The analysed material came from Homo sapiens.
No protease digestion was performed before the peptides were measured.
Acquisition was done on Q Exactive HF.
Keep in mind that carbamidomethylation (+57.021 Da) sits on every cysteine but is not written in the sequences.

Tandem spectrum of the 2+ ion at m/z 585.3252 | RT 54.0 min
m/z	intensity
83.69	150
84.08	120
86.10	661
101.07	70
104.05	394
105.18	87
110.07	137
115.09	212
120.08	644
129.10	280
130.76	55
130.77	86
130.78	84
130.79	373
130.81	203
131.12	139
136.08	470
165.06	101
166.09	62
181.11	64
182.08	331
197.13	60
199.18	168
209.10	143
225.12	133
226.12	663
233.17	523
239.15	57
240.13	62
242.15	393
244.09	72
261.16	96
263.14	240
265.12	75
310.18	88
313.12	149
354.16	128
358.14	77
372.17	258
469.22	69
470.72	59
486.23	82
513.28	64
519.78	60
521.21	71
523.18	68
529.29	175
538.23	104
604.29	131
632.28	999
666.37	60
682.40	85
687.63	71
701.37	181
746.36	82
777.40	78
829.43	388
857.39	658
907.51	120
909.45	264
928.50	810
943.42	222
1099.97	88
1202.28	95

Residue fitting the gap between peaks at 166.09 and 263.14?
Peak-to-peak difference 97.05; matches proline (P), residue mass 97.05.

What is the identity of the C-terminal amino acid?
Phenylalanine, i.e. F.

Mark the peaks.
166.09 (y1 +F) | 263.14 (y2 +P) | 701.37 (y7) | 829.43 (y8 +Q) | 928.50 (y9 +V) | 242.15 (b2 +LQ) | 682.40 (b6) | 907.51 (b9 +PGA) | 225.12 (b2-NH3) | 226.12 (int PGA) | 86.10 (immonium L/I) | 101.07 (immonium Q) | 120.08 (immonium F)

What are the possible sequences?
LQVQGRPGAPF
Confidence: 0.99

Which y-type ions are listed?
y1, y2, y7, y8 and y9.

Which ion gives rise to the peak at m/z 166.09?
m/z 166.09 = y1; the last residue (F), charge 1+.

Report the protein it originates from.
Lysine-specific demethylase 4B (KDM4B, O94953), residues 1086 to 1096.